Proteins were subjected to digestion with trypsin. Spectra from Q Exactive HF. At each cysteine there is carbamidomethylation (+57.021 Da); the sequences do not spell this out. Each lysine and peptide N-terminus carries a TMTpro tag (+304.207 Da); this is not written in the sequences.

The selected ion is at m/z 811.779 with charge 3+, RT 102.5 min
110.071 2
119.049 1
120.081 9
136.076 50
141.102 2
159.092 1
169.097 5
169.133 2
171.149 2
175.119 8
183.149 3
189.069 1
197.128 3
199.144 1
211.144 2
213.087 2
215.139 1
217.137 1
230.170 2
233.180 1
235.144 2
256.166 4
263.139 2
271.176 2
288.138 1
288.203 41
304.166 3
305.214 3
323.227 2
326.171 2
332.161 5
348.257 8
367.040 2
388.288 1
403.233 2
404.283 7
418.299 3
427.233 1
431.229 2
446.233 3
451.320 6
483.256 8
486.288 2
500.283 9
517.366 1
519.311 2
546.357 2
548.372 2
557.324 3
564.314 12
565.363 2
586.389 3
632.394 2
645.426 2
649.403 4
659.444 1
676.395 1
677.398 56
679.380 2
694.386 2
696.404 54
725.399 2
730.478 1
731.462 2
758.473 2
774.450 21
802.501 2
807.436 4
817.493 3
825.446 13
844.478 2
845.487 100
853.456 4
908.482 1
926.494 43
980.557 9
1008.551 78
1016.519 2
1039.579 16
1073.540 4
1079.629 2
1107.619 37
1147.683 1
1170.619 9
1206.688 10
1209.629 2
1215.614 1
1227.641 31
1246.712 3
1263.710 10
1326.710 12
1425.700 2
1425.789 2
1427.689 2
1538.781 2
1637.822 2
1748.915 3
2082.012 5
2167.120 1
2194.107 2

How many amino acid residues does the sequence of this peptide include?
19 residues in total.

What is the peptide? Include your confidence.
VCLPAYVVGMITEPVPDIR
Confidence: confident, 99%

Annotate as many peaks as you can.
845.49 is b5, 1008.55 is b6, 677.40 is b3, 696.40 is y6, 136.08 is imm Y, 926.49 is y8, 288.20 is y2, 1107.62 is b7, 1227.64 is y11, 774.45 is b4, 1039.58 is y9, 825.45 is y7, 1326.71 is y12, 564.31 is b2, 1263.71 is b9, 1206.69 is b8, 500.28 is y4, 980.56 is a6, 1170.62 is y10, 483.26 is y4-NH3, 175.12 is y1, 404.28 is b1, 169.10 is internal PA, 332.16 is internal PAY, 649.40 is a3, 807.44 is y7-H2O, 256.17 is internal VVG, 197.13 is internal PV, 305.21 is tag ion, 817.49 is a5, 183.15 is internal LP-CO, 213.09 is internal PD, 1425.79 is y13, 141.10 is internal PA-CO, 235.14 is internal YV-CO, 169.13 is internal PV-CO, 326.17 is internal EPV, 431.23 is internal PAYV, 211.14 is internal LP, 679.38 is y6-NH3, 171.15 is internal VV-CO, 271.18 is y2-NH3, 1079.63 is a7, 1209.63 is y11-H2O, 263.14 is internal YV, 403.23 is y3, 215.14 is internal IT, 288.14 is internal VGM, 199.14 is internal VV, 908.48 is y8-H2O, 189.07 is internal GM

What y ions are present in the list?
y1, y2, y3, y4, y6, y7, y8, y9, y10, y11, y12 and y13.